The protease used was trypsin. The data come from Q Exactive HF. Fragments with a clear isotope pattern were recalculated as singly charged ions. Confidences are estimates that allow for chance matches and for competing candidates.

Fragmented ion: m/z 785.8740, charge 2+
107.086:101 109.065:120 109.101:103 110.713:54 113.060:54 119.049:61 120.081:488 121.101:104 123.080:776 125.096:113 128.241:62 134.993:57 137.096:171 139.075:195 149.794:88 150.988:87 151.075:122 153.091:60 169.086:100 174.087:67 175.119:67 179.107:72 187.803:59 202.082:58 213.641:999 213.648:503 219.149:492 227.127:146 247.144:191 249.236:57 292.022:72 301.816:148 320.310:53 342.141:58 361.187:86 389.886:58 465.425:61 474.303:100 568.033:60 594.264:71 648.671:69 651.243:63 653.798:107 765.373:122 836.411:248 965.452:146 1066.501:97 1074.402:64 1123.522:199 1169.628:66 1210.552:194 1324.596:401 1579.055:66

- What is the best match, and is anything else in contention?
  1. FVNSGTEAC(+57.02)MSVLR: confident

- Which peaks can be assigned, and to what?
  175.119 y1; 474.303 y4; 765.373 y6; 836.411 y7; 965.452 y8; 1066.501 y9; 1123.522 y10; 1210.552 y11; 1324.596 y12; 247.144 b2; 361.187 b3; 653.798 y12-H2O++; 219.149 a2; 120.081 imm(F)

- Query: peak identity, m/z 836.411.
  m/z 836.411 is labelled y7, which refers to the last 7 residues (ACMSVLR), charge 1+.

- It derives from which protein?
  Glutamate-1-semialdehyde 2,1-aminomutase (hemL, Q55665), residues 119 to 132.

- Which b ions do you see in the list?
  b2 and b3.